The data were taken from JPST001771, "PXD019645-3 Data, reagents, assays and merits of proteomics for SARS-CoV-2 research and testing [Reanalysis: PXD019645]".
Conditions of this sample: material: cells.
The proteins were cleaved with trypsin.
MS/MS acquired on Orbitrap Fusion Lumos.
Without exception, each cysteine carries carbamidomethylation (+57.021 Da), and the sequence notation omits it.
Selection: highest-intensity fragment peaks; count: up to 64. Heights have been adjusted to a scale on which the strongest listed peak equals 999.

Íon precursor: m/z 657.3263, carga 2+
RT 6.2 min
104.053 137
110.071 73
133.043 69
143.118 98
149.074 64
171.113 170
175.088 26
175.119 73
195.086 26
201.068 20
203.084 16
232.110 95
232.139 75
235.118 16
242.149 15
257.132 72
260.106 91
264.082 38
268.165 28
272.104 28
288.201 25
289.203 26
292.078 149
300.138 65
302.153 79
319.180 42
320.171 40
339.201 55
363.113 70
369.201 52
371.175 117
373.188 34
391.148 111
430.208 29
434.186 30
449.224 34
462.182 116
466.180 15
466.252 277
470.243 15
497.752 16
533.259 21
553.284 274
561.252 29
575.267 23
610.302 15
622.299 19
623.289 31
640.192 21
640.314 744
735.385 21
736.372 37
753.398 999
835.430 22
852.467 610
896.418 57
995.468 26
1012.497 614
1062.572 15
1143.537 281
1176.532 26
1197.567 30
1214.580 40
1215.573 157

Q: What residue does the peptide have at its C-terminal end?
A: That is arginine (R).

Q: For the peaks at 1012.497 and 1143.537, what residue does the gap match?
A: Here the gap is 131.040, a match for methionine (M) with its residue mass of 131.040.

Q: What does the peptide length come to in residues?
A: The peptide has 12 residues.

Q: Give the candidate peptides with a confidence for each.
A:
#1 VAMCVLSSPHGR: 99%

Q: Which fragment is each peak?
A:
  104.053 imm(M)
  110.071 imm(H)
  133.043 imm(C(cam))
  143.118 a2
  171.113 b2
  175.088 internal AM-CO
  175.119 y1
  195.086 internal HG
  203.084 internal AM
  232.110 internal CV-CO
  232.139 y2
  235.118 internal PH
  260.106 internal CV
  264.082 internal MC-CO
  292.078 internal MC
  302.153 b3
  363.113 internal AMC
  369.201 y3
  373.188 internal CVL
  391.148 internal MCV
  434.186 a4
  449.224 y4-NH3
  462.182 b4
  466.252 y4
  497.752 y9-H2O^2
  533.259 a5
  553.284 y5
  561.252 b5
  622.299 y6-H2O
  623.289 y6-NH3
  640.314 y6
  735.385 y7-H2O
  736.372 y7-NH3
  753.398 y7
  852.467 y8
  995.468 y9-NH3
  1012.497 y9
  1143.537 y10
  1214.580 y11

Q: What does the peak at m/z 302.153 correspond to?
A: m/z 302.153 is due to b3, that is, the first 3 residues (VAM), charge 1+.

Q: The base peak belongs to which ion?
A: The peak at m/z 753.398 belongs to y7, i.e. the last 7 residues (LSSPHGR), charge 1+.

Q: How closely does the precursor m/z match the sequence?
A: Computed m/z 657.3263, giving 0.0 ppm error.